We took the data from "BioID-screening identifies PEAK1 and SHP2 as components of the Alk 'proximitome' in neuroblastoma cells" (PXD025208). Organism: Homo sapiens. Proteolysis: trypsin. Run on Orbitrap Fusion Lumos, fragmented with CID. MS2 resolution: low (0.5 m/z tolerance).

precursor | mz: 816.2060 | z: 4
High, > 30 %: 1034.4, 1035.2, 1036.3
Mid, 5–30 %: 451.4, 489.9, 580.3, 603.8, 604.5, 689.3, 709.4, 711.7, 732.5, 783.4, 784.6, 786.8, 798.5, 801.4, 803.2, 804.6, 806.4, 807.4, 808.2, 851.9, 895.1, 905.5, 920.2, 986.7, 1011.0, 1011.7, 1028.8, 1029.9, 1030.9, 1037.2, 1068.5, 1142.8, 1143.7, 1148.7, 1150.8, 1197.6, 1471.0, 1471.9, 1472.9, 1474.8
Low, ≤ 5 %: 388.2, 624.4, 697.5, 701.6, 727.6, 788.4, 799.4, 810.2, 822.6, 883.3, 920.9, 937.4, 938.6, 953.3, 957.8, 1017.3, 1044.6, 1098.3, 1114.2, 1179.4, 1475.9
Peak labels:
m/z 451.4: y_1 +K(tmtpro)
m/z 580.3: y_2 +E
m/z 709.4: y_3 +E
m/z 822.6: y_4 +L
m/z 489.9: y_5++ +R
m/z 603.8: y_7++ +LD
m/z 689.3: y_12+++
m/z 1179.4: y_14++ +YE
m/z 806.4: b_5
m/z 905.5: b_6 +V
m/z 1068.5: b_7 +Y
m/z 1197.6: b_8 +E
m/z 1028.8: b_13++
m/z 1142.8: b_15++ +LD
m/z 804.6: y_4-H2O
m/z 788.4: b_5-H2O
m/z 895.1: b_18+++ or y_17-H2O+++
Shortlist: {"(tmtpro)-SIGEDVYEK(tmtpro)PISELDRLEEK(tmtpro)": "99%"}
Monoisotopic mass: 3260.7962 Da
Mass error: -0.4 ppm
Share of listed intensity explained: 25%
Bonds covered: 10 of 19
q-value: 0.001
Observed mass: 3260.795 Da
Order taken from the database: S1-D5, K9-E13, L14-D15